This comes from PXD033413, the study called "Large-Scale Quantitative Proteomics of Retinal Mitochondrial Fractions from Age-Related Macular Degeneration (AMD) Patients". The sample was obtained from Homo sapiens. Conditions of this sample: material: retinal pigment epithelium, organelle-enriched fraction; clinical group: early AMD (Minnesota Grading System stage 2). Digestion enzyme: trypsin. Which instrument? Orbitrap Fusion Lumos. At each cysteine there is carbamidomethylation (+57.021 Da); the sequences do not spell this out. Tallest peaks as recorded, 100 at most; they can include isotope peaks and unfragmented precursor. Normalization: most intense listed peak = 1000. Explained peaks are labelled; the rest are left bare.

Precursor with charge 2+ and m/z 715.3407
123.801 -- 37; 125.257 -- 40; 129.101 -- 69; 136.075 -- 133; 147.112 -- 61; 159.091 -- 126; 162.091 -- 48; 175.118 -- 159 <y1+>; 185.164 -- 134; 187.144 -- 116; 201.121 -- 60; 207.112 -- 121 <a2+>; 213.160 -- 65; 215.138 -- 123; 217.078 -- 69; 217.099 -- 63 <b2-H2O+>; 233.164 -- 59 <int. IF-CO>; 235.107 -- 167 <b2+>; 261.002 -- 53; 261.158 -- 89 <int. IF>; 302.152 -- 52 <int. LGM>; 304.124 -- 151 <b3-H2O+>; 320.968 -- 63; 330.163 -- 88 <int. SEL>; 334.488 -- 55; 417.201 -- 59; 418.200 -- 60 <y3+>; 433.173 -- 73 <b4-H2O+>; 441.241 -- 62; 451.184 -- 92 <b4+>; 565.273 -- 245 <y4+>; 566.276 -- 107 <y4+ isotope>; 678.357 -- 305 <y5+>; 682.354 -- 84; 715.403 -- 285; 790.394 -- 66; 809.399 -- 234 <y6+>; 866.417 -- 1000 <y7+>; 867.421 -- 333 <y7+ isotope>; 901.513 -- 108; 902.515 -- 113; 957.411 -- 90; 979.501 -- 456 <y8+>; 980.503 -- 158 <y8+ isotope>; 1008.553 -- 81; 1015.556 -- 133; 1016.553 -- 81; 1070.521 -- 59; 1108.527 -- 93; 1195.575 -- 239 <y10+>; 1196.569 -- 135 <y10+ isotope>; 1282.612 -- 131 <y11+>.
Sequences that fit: {"FSSELGMIFNER": "99%"}
Modifications: none; Formula: C63H96N16O20S; Calculated monoisotopic mass: 1428.6708 Da; Share of listed intensity explained: 64%; Cleavages seen: 9 of 11; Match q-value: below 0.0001; Neutral mass: 1428.667 Da